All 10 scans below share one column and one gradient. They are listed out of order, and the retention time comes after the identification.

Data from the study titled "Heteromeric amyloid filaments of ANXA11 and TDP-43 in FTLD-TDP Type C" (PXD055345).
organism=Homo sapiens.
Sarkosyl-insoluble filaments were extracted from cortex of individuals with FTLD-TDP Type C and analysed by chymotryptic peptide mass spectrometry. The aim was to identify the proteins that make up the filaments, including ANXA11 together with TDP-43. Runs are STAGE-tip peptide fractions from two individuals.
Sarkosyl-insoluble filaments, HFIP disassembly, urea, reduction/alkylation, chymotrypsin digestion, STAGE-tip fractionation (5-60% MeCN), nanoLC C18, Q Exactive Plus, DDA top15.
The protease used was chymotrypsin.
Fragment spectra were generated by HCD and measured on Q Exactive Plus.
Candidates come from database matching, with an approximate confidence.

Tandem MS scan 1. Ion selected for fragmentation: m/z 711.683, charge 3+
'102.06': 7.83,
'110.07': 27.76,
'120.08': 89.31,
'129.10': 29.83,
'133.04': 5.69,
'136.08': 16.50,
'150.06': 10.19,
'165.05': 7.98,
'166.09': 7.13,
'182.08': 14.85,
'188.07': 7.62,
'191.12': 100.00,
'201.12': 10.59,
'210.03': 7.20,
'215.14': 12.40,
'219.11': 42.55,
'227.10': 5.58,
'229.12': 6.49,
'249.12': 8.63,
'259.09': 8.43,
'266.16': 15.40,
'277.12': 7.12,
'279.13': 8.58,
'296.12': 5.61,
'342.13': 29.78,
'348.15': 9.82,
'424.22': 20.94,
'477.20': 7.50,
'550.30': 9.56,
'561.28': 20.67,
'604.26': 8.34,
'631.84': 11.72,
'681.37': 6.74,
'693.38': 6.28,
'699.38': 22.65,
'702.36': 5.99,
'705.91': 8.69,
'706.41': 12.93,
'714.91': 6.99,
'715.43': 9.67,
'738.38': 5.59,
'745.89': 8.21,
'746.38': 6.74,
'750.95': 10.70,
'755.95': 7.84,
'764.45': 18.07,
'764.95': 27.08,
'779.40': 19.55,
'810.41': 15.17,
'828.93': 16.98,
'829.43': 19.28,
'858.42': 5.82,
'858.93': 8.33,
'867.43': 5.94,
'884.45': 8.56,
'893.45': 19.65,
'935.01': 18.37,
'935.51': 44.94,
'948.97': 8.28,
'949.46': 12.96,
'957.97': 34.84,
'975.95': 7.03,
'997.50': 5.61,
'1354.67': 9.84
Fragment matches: 182.08 -> y1; 296.12 -> y2; 424.22 -> y3; 561.28 -> y4; 699.38 -> y11^2; 779.40 -> y12^2; 828.93 -> y13^2; 893.45 -> y14^2; 957.97 -> y15^2; 219.11 -> b2; 348.15 -> b3; 477.20 -> b4; 948.97 -> y15-H2O^2; 949.46 -> y15-NH3^2; 191.12 -> a2; 201.12 -> int EV-CO; 227.10 -> int PE; 229.12 -> int EV; 249.12 -> int FE-CO; 259.09 -> int EE; 266.16 -> int HK; 277.12 -> int FE; 102.06 -> Imm-E; 110.07 -> Imm-H; 120.08 -> Imm-F; 133.04 -> Imm-C(cam); 136.08 -> Imm-Y; 829.43 -> y13^2 13C
Ranking:
1. AFEEVC(cam)PERIDLIHKNY - 99%
tR = 77.8 min

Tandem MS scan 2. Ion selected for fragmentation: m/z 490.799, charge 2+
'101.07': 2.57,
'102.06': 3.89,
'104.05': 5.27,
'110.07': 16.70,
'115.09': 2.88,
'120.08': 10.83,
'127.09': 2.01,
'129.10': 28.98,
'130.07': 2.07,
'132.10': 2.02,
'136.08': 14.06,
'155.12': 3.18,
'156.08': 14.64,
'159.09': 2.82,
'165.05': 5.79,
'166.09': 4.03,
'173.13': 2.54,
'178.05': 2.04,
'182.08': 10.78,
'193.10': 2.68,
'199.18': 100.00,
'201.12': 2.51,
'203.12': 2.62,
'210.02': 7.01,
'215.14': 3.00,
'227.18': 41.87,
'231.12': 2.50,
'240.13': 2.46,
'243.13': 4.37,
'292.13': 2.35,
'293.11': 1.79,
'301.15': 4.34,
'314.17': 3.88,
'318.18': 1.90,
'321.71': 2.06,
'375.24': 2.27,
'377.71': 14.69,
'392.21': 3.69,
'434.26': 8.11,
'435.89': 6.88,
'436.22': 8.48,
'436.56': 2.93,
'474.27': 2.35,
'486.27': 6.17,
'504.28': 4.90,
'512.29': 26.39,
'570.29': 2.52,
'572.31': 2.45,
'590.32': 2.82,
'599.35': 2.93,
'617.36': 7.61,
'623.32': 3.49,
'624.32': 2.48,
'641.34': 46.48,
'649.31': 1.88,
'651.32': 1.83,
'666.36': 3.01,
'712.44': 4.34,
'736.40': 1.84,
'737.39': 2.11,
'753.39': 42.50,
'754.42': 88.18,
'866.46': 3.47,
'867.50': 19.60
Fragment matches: 156.08 -> y1; 512.29 -> y4; 641.34 -> y5; 754.42 -> y6; 377.71 -> y6^2; 867.50 -> y7; 434.26 -> y7^2; 227.18 -> b2; 712.44 -> b6; 623.32 -> y5-H2O; 624.32 -> y5-NH3; 736.40 -> y6-H2O; 737.39 -> y6-NH3; 199.18 -> a2; 215.14 -> int IE-CO; 243.13 -> int IE; 486.27 -> int IESR; 102.06 -> Imm-E; 110.07 -> Imm-H
Ranking:
1. ILIESRIH - 95%
tR = 41.8 min

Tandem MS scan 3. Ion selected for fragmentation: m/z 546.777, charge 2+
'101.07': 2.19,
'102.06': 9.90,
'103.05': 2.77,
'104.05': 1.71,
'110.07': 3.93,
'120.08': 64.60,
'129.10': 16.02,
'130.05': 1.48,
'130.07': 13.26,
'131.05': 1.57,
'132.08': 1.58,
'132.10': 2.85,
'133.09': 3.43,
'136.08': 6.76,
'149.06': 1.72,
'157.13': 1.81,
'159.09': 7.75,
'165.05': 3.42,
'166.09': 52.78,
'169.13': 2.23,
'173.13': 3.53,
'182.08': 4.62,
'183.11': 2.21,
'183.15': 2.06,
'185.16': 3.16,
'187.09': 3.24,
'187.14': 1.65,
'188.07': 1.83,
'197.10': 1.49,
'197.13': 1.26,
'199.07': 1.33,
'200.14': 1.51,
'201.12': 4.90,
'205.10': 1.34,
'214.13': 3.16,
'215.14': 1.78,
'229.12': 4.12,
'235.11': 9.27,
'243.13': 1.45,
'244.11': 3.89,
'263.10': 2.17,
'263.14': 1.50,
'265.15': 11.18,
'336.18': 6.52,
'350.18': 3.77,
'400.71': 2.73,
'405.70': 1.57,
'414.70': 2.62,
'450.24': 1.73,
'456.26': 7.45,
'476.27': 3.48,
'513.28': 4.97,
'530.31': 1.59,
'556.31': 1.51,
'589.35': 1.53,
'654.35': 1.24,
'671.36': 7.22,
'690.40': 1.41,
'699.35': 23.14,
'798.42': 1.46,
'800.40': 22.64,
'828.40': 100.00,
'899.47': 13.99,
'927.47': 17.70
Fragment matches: 166.09 -> y1; 265.15 -> y2; 214.13 -> b2; 456.26 -> b4; 513.28 -> b5; 699.35 -> b6; 350.18 -> b6^2; 828.40 -> b7; 414.70 -> b7^2; 927.47 -> b8; 197.10 -> b2-NH3; 405.70 -> b7-H2O^2; 671.36 -> a6; 800.40 -> a7; 899.47 -> a8; 201.12 -> int EV-CO; 215.14 -> int LE-CO; 229.12 -> int EV; 243.13 -> int LE; 244.11 -> int GW; 102.06 -> Imm-E; 120.08 -> Imm-F; 159.09 -> Imm-W
Ranking:
1. GRLEGWEVF - 99%
tR = 92.5 min

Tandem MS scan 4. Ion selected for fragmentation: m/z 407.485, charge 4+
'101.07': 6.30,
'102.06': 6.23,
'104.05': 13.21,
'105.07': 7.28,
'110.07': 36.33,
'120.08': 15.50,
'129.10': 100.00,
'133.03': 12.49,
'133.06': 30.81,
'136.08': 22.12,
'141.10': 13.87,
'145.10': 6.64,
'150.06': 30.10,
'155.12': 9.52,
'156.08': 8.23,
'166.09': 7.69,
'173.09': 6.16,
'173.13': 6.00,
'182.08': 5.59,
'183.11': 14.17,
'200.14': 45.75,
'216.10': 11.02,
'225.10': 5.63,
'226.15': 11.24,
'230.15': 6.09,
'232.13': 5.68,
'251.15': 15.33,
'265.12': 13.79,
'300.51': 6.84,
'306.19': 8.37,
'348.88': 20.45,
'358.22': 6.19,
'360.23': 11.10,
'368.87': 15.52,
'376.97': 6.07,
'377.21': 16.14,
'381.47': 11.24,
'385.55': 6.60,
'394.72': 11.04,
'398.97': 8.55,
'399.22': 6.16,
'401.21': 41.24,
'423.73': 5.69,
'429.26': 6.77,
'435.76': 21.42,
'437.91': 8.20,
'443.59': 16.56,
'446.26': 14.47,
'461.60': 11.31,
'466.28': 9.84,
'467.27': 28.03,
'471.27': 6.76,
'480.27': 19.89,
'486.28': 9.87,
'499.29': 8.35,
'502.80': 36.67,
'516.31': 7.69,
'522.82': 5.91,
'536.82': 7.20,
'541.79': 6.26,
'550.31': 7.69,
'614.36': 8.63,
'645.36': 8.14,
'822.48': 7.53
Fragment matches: 133.06 -> y1; 232.13 -> y2; 360.23 -> y3; 230.15 -> y4^2; 516.31 -> y5; 645.36 -> y6; 435.76 -> y8^2; 486.28 -> y9^2; 550.31 -> y10^2; 614.36 -> y11^2; 443.59 -> y12^3; 467.27 -> y13^3; 499.29 -> y5-NH3; 541.79 -> y10-NH3^2; 200.14 -> a2; 101.07 -> Imm-Q; 102.06 -> Imm-E
Ranking:
1. NLATKQTPKEGVKVN - 99%
tR = 20.0 min

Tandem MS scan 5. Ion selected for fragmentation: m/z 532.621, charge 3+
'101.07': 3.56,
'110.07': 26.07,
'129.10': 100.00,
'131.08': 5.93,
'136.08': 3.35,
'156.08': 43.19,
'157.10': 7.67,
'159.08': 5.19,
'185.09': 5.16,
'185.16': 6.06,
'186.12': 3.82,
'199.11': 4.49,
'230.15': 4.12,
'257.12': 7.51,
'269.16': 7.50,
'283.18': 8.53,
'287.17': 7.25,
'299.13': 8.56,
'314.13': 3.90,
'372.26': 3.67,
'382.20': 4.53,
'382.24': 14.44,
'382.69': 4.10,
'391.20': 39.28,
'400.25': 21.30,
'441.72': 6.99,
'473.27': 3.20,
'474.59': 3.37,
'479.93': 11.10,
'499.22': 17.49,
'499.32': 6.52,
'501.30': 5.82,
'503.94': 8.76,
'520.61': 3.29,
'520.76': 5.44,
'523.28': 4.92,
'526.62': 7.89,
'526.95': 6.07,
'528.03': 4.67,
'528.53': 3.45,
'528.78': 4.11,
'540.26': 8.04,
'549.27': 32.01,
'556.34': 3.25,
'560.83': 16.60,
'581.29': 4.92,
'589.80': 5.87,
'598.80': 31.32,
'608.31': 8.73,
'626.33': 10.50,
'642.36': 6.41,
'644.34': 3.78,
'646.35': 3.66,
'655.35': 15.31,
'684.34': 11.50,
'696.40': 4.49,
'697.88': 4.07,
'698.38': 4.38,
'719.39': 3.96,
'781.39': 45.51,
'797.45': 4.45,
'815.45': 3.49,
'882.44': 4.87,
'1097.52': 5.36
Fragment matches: 156.08 -> y1; 257.12 -> y2; 499.22 -> y5; 684.34 -> y7; 781.39 -> y8; 391.20 -> y8^2; 882.44 -> y9; 441.72 -> y9^2; 520.76 -> y11^2; 1097.52 -> y12; 549.27 -> y12^2; 598.80 -> y13^2; 655.35 -> y14^2; 719.39 -> y15^2; 479.93 -> y15^3; 159.08 -> b2; 287.17 -> b3; 400.25 -> b4; 499.32 -> b5; 556.34 -> b6; 815.45 -> b9; 382.20 -> y8-H2O^2; 382.69 -> y8-NH3^2; 540.26 -> y12-H2O^2; 589.80 -> y13-H2O^2; 269.16 -> b3-H2O; 382.24 -> b4-H2O; 696.40 -> b8-H2O; 797.45 -> b9-H2O; 131.08 -> a2; 372.26 -> a4; 526.62 -> prec-H2O^3; 526.95 -> prec-NH3^3; 129.10 -> int VG-CO; 157.10 -> int VG; 186.12 -> int GK; 199.11 -> int TP; 230.15 -> int TK; 283.18 -> int PGK; 101.07 -> Imm-Q; 110.07 -> Imm-H
Ranking:
1. GTKLVGGTTPGKGGQTH - 99%
tR = 14.6 min

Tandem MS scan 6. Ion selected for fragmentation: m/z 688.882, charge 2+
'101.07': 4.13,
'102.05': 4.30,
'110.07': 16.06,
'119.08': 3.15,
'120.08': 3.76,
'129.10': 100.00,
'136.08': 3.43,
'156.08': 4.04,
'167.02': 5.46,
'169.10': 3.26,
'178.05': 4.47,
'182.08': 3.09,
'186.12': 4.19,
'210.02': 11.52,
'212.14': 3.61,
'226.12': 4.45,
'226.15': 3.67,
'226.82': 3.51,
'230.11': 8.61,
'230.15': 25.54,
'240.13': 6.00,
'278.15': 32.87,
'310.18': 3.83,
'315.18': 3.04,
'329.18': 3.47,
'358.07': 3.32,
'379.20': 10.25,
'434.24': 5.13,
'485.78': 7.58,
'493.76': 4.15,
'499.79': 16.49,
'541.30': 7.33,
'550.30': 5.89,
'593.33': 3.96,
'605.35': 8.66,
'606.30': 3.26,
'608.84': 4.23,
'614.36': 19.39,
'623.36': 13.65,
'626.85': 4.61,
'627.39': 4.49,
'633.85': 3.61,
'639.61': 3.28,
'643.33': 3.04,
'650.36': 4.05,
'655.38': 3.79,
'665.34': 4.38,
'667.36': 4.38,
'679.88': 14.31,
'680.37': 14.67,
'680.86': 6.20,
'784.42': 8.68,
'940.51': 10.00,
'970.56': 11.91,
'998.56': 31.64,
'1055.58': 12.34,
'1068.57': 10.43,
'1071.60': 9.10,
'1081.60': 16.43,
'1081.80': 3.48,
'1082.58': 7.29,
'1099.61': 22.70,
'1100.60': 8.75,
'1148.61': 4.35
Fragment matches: 278.15 -> y2; 379.20 -> y3; 593.33 -> y5; 655.38 -> b5; 784.42 -> b6; 998.56 -> b8; 499.79 -> b8^2; 1099.61 -> b9; 550.30 -> b9^2; 614.36 -> b10^2; 434.24 -> b7-H2O^2; 1081.60 -> b9-H2O; 1082.58 -> b9-NH3; 541.30 -> b9-H2O^2; 605.35 -> b10-H2O^2; 627.39 -> a5; 970.56 -> a8; 679.88 -> prec-H2O^2; 680.37 -> prec-NH3^2; 101.07 -> Imm-Q; 102.05 -> Imm-E
Ranking:
1. KRLQEETLTKM - 99%
tR = 30.5 min

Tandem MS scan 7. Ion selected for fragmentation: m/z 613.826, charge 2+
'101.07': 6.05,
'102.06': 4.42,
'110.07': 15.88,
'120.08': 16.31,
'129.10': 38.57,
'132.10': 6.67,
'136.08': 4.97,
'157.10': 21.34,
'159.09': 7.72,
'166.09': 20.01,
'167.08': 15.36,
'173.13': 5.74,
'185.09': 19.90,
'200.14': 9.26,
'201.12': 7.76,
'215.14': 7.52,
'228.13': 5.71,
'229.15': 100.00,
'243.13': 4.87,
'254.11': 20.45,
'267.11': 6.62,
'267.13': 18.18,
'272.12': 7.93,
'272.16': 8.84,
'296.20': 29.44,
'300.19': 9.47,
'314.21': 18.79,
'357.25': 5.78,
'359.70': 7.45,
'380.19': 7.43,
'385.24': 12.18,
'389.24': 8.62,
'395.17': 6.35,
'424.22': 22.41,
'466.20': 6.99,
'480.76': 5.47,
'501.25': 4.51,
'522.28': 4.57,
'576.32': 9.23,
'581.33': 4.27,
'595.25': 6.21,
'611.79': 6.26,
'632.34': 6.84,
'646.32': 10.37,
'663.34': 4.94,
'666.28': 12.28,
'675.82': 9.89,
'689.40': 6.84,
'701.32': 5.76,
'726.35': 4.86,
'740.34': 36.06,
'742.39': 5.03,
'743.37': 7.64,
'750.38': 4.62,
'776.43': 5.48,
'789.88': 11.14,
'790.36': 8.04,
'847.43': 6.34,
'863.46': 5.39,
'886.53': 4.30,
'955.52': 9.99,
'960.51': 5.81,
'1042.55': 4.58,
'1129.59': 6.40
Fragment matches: 166.09 -> y1; 267.13 -> y2; 646.32 -> y5; 955.52 -> y8; 1042.55 -> y9; 1129.59 -> y10; 185.09 -> b2; 272.12 -> b3; 581.33 -> b6; 359.70 -> b7^2; 847.43 -> b8; 424.22 -> b8^2; 960.51 -> b9; 480.76 -> b9^2; 167.08 -> b2-H2O; 254.11 -> b3-H2O; 522.28 -> b10-H2O^2; 157.10 -> a2; 380.19 -> int LHE; 576.32 -> int PVLHE; 689.40 -> int PVLHEL; 102.06 -> Imm-E; 110.07 -> Imm-H; 120.08 -> Imm-F
Ranking:
1. PSSPVLHELTF - 99%
tR = 90.3 min

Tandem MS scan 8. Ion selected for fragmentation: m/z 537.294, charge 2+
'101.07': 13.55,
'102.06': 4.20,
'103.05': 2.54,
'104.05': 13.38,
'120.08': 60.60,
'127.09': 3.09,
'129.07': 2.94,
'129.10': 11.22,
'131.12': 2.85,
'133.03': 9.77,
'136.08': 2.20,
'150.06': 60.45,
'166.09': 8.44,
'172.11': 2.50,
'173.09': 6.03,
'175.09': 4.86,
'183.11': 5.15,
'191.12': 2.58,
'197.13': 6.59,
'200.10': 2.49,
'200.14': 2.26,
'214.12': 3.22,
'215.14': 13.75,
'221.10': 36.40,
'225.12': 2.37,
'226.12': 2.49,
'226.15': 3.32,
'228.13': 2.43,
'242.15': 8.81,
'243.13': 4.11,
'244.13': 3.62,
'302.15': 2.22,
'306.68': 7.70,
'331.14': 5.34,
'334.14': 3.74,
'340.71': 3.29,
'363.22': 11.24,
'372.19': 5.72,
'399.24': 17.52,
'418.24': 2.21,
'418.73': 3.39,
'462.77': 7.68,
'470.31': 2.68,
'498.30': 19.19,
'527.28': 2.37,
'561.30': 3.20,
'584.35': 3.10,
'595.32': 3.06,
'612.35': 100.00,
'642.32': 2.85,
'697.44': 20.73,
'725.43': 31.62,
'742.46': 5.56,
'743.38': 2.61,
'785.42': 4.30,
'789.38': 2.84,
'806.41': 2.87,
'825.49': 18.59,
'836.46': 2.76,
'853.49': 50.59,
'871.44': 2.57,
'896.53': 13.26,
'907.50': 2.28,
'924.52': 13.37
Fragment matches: 150.06 -> y1; 221.10 -> y2; 399.24 -> b3; 498.30 -> b4; 612.35 -> b5; 306.68 -> b5^2; 725.43 -> b6; 363.22 -> b6^2; 853.49 -> b7; 924.52 -> b8; 462.77 -> b8^2; 331.14 -> y3-H2O; 595.32 -> b5-NH3; 836.46 -> b7-NH3; 418.24 -> b7-H2O^2; 418.73 -> b7-NH3^2; 907.50 -> b8-NH3; 470.31 -> a4; 584.35 -> a5; 697.44 -> a6; 825.49 -> a7; 896.53 -> a8; 172.11 -> int QA-CO; 200.10 -> int QA; 200.14 -> int NL-CO; 214.12 -> int VN; 215.14 -> int LE-CO; 225.12 -> int LE-H2O; 228.13 -> int NL; 242.15 -> int LQ; 243.13 -> int LE; 101.07 -> Imm-Q; 102.06 -> Imm-E; 104.05 -> Imm-M
Ranking:
1. RLEVNLQAM - 99%
tR = 73.7 min

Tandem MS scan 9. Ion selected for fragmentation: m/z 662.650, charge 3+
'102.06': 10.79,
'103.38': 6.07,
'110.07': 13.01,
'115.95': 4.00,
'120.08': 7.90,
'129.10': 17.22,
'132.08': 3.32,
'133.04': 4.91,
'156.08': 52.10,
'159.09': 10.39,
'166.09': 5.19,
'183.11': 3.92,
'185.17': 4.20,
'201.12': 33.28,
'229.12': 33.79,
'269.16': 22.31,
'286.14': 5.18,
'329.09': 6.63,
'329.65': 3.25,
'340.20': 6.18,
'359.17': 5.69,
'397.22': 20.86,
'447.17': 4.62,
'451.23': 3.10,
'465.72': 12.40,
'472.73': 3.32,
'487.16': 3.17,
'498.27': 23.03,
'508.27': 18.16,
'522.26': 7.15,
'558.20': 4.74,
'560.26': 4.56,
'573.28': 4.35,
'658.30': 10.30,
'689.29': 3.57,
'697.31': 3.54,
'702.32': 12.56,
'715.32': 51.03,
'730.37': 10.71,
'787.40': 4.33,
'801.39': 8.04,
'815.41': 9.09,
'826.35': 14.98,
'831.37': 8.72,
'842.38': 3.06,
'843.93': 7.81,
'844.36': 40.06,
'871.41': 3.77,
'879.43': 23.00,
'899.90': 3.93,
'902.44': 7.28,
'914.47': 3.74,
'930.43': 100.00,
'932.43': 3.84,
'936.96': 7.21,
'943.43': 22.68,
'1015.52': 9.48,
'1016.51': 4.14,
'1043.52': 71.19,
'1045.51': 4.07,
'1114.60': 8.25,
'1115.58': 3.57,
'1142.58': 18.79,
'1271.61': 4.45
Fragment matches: 156.08 -> y1; 269.16 -> y2; 340.20 -> y3; 397.22 -> y4; 498.27 -> y5; 658.30 -> y6; 329.65 -> y6^2; 715.32 -> y7; 844.36 -> y8; 943.43 -> y9; 229.12 -> b2; 286.14 -> b3; 801.39 -> b7; 930.43 -> b8; 465.72 -> b8^2; 1043.52 -> b9; 522.26 -> b9^2; 1142.58 -> b10; 697.31 -> y7-H2O; 826.35 -> y8-H2O; 201.12 -> a2; 902.44 -> a8; 1015.52 -> a9; 1114.60 -> a10; 102.06 -> Imm-E; 110.07 -> Imm-H; 133.04 -> Imm-C(cam)
Ranking:
1. VEGVRMEEIVEGC(cam)TGALH - 99%
tR = 80.9 min

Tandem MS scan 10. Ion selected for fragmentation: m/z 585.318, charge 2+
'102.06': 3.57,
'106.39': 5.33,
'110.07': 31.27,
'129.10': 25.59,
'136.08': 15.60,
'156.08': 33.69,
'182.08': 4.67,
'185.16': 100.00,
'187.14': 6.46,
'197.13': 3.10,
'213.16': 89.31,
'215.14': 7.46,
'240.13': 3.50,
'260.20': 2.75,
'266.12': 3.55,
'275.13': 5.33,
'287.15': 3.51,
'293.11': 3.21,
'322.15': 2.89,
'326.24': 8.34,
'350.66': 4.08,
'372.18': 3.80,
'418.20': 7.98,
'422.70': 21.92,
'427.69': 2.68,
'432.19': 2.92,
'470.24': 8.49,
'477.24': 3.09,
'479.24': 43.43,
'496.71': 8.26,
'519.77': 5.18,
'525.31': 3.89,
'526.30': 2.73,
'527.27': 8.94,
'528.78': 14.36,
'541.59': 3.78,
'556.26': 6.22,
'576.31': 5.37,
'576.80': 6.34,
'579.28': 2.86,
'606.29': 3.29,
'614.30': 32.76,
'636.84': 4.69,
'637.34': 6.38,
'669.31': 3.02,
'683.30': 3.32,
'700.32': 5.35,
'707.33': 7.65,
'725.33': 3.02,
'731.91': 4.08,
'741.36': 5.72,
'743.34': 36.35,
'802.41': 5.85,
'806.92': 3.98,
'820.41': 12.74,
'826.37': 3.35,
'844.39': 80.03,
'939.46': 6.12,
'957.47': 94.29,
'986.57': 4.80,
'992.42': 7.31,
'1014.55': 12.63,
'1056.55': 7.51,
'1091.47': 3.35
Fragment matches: 156.08 -> y1; 527.27 -> y5; 614.30 -> y6; 743.34 -> y7; 372.18 -> y7^2; 844.39 -> y8; 422.70 -> y8^2; 957.47 -> y9; 479.24 -> y9^2; 1056.55 -> y10; 528.78 -> y10^2; 213.16 -> b2; 326.24 -> b3; 1014.55 -> b10; 725.33 -> y7-H2O; 826.37 -> y8-H2O; 939.46 -> y9-H2O; 470.24 -> y9-H2O^2; 519.77 -> y10-H2O^2; 185.16 -> a2; 576.31 -> prec-H2O^2; 576.80 -> prec-NH3^2; 187.14 -> int LT-CO; 197.13 -> int LT-H2O; 215.14 -> int LT; 102.06 -> Imm-E; 110.07 -> Imm-H
Ranking:
1. IVLTESGRSAH - 99%
tR = 22.7 min